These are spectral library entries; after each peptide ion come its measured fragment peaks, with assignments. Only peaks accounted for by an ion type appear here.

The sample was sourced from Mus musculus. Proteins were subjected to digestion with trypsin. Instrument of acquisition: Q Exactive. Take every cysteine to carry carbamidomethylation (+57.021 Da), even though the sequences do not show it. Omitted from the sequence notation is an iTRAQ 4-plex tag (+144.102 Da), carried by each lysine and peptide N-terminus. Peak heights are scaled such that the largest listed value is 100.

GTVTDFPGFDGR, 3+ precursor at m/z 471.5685
```text
1) 112.087 ... 4 (Imm-R-NH3)
2) 120.081 ... 100 (Imm-F)
3) 145.109 ... 24 (whole tag)
4) 157.108 ... 3 (y1-H2O)
5) 158.092 ... 22 (y1-NH3)
6) 174.135 ... 4 (a1)
7) 175.119 ... 66 (y1)
8) 202.130 ... 26 (b1)
9) 215.114 ... 6 (y2-NH3)
10) 232.140 ... 68 (y2)
11) 275.184 ... 6 (a2)
12) 285.168 ... 4 (b2-H2O)
13) 302.150 ... 4 (internal FPG)
14) 303.178 ... 36 (b2)
15) 324.659 ... 21 (y6++)
16) 330.141 ... 6 (y3-NH3)
17) 347.167 ... 7 (y3)
18) 374.252 ... 14 (a3)
19) 384.237 ... 6 (b3-H2O)
20) 402.247 ... 24 (b3)
21) 417.177 ... 8 (internal DFPG)
22) 485.284 ... 21 (b4-H2O)
23) 494.236 ... 13 (y4)
24) 503.296 ... 7 (b4)
25) 534.229 ... 3 (y5-NH3)
26) 551.258 ... 67 (y5)
27) 600.311 ... 16 (b5-H2O)
28) 618.322 ... 93 (b5)
29) 630.299 ... 3 (y6-H2O)
30) 631.285 ... 3 (y6-NH3)
31) 648.310 ... 58 (y6)
32) 737.394 ... 5 (a6)
33) 765.389 ... 4 (b6)
```
Probability correct: 0.99